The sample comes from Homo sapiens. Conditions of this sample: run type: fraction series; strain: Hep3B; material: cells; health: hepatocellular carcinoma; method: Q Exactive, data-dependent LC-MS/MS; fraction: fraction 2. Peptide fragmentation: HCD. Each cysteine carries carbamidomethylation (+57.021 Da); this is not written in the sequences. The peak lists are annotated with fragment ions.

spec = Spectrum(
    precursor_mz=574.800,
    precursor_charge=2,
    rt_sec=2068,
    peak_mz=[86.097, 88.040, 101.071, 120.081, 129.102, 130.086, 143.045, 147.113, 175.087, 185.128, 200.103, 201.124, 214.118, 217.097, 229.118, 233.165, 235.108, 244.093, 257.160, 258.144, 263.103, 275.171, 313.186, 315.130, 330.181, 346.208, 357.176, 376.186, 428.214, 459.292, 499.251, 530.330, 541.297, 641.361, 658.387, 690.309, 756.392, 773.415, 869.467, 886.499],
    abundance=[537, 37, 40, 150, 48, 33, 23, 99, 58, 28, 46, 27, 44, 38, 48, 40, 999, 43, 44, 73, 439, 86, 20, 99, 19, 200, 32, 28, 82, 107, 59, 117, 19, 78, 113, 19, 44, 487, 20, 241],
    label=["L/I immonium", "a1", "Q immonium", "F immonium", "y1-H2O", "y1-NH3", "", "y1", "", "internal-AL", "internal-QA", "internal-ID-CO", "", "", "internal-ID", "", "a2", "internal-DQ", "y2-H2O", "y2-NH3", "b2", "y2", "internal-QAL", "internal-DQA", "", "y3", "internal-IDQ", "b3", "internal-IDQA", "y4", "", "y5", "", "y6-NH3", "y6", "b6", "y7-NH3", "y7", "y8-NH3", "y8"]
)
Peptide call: DFIDQALAQK, 99%
Modifications: none
Calculated mass: 1147.5873 Da
Cleavages seen: 8 of 9
Protein match: Dual specificity protein phosphatase 3 (DUSP3, P51452)
Species: Homo sapiens
Order not shown by the fragments: D1-F2